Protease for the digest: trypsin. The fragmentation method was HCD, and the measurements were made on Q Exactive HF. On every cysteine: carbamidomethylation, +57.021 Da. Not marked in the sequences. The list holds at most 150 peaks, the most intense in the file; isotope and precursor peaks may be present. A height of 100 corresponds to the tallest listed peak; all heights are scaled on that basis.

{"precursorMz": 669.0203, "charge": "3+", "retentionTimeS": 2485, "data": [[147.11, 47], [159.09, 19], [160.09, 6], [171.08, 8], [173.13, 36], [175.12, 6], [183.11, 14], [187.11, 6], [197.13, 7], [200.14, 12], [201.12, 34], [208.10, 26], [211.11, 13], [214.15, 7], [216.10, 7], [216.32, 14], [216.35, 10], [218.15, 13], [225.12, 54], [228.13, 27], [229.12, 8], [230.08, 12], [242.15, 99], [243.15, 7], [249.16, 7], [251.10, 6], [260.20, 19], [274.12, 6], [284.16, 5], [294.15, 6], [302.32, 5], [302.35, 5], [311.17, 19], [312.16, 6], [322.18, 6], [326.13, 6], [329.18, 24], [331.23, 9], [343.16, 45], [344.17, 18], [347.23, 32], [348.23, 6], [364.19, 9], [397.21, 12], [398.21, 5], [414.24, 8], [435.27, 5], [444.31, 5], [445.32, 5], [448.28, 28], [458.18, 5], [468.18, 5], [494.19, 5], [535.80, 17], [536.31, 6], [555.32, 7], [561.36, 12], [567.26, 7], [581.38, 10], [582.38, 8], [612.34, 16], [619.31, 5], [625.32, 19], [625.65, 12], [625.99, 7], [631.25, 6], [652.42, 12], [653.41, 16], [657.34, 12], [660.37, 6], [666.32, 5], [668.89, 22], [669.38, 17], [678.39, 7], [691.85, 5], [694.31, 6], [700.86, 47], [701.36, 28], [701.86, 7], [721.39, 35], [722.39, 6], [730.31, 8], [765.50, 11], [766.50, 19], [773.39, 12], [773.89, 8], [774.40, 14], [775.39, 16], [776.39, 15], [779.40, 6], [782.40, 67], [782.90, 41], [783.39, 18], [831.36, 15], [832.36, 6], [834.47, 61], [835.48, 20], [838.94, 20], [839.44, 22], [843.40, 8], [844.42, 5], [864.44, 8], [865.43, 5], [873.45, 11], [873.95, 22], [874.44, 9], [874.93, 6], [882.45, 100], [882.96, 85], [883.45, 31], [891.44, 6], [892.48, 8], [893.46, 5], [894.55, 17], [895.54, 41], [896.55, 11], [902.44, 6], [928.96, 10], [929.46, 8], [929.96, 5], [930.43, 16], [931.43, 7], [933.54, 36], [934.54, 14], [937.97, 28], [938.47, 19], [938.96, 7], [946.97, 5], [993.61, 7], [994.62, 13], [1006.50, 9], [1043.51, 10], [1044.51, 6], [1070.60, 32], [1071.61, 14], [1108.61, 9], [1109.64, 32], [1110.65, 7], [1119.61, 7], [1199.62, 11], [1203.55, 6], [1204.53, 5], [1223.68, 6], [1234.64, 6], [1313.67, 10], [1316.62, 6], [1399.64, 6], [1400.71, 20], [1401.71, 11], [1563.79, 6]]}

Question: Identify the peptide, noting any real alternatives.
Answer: LQSLYSNEHVLCITSLK - firm

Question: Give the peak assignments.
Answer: y15++ 882.45 | b2+ 242.15 | y15++ M+1 882.96 | y13++ 782.40 | y7+ 834.47 | b2-NH3+ 225.12 | y1+ 147.11 | y12++ 700.86 | y13++ M+1 782.90 | int SL-CO 173.13 | y8+ 933.54 | y6+ 721.39 | int SL 201.12 | y3+ 347.23 | y9+ 1070.60 | y15++ M+2 883.45 | y16-NH3++ 937.97 | y12++ M+1 701.36 | y4+ 448.28 | b3+ 329.18 | y14++ M+1 839.44 | y15-NH3++ 873.95 | y12+ 1400.71 | y7+ M+1 835.48 | y14++ 838.94 | b3-H2O+ 311.17 | y16-NH3++ M+1 938.47 | y2+ 260.20 | y13++ M+2 783.39 | y9++ 535.80 | int SL-H2O 183.11 | y8+ M+1 934.54 | y13-H2O++ M+2 774.40 | y11++ 657.34 | y13-H2O++ 773.39 | y5+ 561.36 | y15-H2O++ 873.45 | y12+ M+1 1401.71 | int SLY 364.19 | y15-NH3++ M+1 874.44 | y13-H2O++ M+1 773.89 | b2+ M+1 243.15 | y16-NH3++ M+2 938.96 | y12++ M+2 701.86 | int QS 216.10 | a2+ 214.15 | y3+ M+1 348.23 | y13+ 1563.79 | y15-NH3++ M+2 874.93 | y9++ M+1 536.31 | int LC 274.12 | int YS 251.10 | b3-NH3+ 312.16 | y6+ M+1 722.39 | int YSNE 494.19

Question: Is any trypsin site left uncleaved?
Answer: It has none.

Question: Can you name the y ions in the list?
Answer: y1, y2, y3, y4, y5, y6, y7, y8, y9, y11, y12, y13, y14 and y15.

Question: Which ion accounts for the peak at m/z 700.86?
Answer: At m/z 700.86: y12++, corresponding to the last 12 residues (SNEHVLCITSLK), charge 2+.